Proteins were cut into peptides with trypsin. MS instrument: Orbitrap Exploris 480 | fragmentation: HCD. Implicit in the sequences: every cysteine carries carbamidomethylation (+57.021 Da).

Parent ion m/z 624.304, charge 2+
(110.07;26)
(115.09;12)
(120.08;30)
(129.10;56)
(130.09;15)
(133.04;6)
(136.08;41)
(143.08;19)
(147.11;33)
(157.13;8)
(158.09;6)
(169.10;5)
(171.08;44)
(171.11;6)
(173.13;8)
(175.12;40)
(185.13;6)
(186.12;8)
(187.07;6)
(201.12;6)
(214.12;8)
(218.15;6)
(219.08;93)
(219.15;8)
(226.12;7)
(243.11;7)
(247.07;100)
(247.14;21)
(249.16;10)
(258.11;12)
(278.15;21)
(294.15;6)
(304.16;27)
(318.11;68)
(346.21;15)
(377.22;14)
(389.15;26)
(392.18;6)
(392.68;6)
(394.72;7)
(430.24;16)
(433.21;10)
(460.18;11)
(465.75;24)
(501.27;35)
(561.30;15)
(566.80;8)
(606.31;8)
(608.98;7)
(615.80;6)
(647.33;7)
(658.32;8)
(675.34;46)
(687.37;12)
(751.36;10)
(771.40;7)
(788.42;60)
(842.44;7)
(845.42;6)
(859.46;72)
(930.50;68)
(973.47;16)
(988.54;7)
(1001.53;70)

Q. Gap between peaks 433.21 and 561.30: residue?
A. Spacing 128.09 -> lysine (K), residue mass 128.09.

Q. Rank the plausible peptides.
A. DMAAALNKEER
Posterior probability: 0.99

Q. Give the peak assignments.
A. [(175.12, "y1"), (304.16, "y2"), (433.21, "y3"), (561.30, "y4"), (675.34, "y5"), (788.42, "y6"), (394.72, "y6²⁺"), (859.46, "y7"), (430.24, "y7²⁺"), (930.50, "y8"), (465.75, "y8²⁺"), (1001.53, "y9"), (501.27, "y9²⁺"), (566.80, "y10²⁺"), (247.07, "b2"), (318.11, "b3"), (389.15, "b4"), (460.18, "b5"), (158.09, "y1-NH3"), (658.32, "y5-NH3"), (771.40, "y6-NH3"), (842.44, "y7-NH3"), (219.08, "a2"), (615.80, "prec-NH3²⁺"), (115.09, "int. AA-CO"), (143.08, "int. AA"), (157.13, "int. AL-CO"), (185.13, "int. AL"), (214.12, "int. AAA")]

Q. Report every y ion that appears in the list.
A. y1, y2, y3, y4, y5, y6, y7, y8, y9 and y10.